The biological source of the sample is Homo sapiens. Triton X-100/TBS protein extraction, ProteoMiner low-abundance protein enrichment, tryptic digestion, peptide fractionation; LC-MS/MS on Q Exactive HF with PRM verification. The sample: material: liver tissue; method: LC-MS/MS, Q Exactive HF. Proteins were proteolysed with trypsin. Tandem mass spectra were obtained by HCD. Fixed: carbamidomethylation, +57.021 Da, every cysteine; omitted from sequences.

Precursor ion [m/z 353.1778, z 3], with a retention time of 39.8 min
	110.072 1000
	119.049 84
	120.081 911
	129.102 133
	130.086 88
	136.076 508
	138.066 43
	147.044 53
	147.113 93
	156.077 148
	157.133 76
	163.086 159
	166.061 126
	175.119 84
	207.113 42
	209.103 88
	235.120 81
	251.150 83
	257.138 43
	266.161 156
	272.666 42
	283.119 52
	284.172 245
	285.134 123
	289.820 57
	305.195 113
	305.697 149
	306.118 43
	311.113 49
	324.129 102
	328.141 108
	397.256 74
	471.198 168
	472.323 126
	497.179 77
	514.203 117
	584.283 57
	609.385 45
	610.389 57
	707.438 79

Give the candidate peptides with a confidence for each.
{"[Carbamyl]-FHADFIHK": 0.99}

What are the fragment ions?
H immonium at 110.07; F immonium at 120.08; y2 at 284.17; internal HADF at 471.20; a1 at 163.09; y2-H2O at 266.16; y1-H2O at 129.10; b4 at 514.20; b2 at 328.14; internal HAD at 324.13; y1 at 147.11; y1-NH3 at 130.09; internal HA at 209.10; internal IH at 251.15; y3 at 397.26; y7³⁺ at 289.82; y4²⁺ at 272.67